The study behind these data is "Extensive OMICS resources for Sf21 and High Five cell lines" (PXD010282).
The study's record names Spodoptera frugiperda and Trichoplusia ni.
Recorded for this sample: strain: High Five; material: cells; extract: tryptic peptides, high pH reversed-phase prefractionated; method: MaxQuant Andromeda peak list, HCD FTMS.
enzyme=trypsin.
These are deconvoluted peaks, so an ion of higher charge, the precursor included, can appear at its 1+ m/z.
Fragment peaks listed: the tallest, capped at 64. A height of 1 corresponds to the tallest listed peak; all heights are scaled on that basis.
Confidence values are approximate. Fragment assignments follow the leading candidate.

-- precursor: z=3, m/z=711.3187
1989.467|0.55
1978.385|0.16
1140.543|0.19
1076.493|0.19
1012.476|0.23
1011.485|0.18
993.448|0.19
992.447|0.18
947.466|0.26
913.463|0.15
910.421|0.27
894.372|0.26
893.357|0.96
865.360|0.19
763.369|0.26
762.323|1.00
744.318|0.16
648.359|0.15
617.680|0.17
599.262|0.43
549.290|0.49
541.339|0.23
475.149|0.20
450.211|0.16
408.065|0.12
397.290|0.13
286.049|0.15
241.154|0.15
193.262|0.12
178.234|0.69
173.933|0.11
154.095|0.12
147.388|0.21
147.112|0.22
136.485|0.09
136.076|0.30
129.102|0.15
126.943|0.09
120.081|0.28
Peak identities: 129.102: y1-H2O, 136.076: imm Y, 147.112: y1, 450.211: b5-H2O, 549.290: y5, 599.262: b6, 648.359: y6, 744.318: b7-H2O, 762.323: b7, 763.369: y7, 893.357: b8, 910.421: y8, 947.466: y9-CH4SO, 992.447: b9, 993.448: y9-H2O, 1011.485: y9
Peptide: SGHSVMYMVETM[Oxidation]DVTDSVK
Confidence in the match: 0.99
Mods: oxidation on M12; Calculated monoisotopic mass: 2130.9272 Da; Error: +3.3 ppm; Intensity explained: 53%; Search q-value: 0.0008; Source protein: Vacuolar protein sorting-associated protein 13 (LOC113507727, A0A7E5X254); Residues: 917-935; Species: Trichoplusia ni; Measured neutral mass: 2130.934 Da; Residues the ladder does not order: S1-M6, T15-V18